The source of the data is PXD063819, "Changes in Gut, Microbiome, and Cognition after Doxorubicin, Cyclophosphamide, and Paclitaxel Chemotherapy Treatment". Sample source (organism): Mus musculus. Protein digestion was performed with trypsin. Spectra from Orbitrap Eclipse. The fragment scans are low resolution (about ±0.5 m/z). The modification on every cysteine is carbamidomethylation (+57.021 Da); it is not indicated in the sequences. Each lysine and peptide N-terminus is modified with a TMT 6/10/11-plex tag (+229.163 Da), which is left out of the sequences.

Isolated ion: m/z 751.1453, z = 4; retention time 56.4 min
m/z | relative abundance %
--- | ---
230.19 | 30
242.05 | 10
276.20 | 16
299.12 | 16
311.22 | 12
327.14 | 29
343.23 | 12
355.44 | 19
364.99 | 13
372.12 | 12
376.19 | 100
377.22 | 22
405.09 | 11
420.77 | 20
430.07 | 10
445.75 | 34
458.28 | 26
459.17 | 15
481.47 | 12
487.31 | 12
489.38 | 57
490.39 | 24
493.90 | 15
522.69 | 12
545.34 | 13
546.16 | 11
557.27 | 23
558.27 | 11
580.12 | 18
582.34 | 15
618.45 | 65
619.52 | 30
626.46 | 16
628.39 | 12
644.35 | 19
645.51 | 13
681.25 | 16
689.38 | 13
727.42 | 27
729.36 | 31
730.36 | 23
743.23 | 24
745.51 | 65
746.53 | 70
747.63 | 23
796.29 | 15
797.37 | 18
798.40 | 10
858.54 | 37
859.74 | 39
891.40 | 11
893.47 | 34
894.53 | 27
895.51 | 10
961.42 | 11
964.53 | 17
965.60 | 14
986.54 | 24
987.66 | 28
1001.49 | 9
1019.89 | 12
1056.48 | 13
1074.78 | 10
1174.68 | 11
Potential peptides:
- LDVSTLQSTYM[Oxidation]NPDNLAFQEIK 99%
Mods: oxidation on M11 | Bonds covered: 15 of 21 | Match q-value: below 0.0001 | Protein match: Sucrase-isomaltase, intestinal (Mgam, A0A571BF69) | Position in protein: 2645-2666 | Organism: Mus musculus | Observed mass: 3000.552 Da | Stretches of unproven order: S8-T9, Y10-M11, N12-L16
Peak annotations: 343.23 -> b1+ | 376.19 -> y1+ | 377.22 -> y1+ 13C | 458.28 -> b2+ | 489.38 -> y2+ | 490.39 -> y2+ 13C | 557.27 -> b3+ | 618.45 -> y3+ | 619.52 -> y3+ 13C | 644.35 -> b4+ | 727.42 -> b5-H2O+ | 743.23 -> b11++ | 745.51 -> b5+ | 746.53 -> y4+ | 747.63 -> y4+ 13C | 858.54 -> b6+ | 893.47 -> y5+ | 964.53 -> y6+ | 965.60 -> y6+ 13C | 986.54 -> b7+ | 1174.68 -> b9+